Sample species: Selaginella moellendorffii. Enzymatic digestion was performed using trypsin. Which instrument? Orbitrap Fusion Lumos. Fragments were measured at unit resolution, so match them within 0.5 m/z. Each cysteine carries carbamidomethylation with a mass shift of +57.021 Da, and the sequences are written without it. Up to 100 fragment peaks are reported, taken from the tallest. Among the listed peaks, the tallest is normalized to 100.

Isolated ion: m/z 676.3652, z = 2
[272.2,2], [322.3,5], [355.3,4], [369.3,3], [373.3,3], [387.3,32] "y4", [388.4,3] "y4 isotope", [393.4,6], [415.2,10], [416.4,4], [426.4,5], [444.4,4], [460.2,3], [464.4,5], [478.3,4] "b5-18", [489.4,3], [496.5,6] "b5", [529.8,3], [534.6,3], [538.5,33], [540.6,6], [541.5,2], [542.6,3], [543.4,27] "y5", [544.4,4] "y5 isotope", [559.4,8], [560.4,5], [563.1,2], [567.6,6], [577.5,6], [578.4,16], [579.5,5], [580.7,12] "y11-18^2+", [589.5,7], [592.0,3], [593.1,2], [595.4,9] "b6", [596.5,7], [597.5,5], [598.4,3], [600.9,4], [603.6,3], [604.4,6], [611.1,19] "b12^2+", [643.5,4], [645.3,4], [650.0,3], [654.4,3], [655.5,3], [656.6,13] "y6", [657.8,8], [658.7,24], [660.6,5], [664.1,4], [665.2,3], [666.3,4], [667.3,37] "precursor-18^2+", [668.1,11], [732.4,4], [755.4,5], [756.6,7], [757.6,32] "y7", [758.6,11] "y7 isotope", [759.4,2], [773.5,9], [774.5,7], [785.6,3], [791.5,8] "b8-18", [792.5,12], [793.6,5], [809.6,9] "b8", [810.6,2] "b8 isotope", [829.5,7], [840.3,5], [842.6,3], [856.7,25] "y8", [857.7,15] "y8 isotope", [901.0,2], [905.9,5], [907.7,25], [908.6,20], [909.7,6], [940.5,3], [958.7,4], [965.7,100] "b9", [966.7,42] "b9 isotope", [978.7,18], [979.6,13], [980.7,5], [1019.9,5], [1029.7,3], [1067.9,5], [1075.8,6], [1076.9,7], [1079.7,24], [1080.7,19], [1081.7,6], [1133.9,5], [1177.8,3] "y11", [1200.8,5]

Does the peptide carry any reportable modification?
No, none.

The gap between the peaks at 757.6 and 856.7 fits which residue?
A gap of 99.1 fits valine (V), residue mass 99.1.

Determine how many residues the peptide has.
It contains 13 residues.

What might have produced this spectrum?
SSTGYVTLRPASL
Posterior probability: 0.99
Not ruled out: -

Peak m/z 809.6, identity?
m/z 809.6 is b8: the first 8 residues (SSTGYVTL), charge 1+.

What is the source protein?
Laminin G domain-containing protein (SELMODRAFT_448687, D8T9D2), residues 422 to 434 (not unique: other genes encoding it, 1).

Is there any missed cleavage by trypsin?
It has none.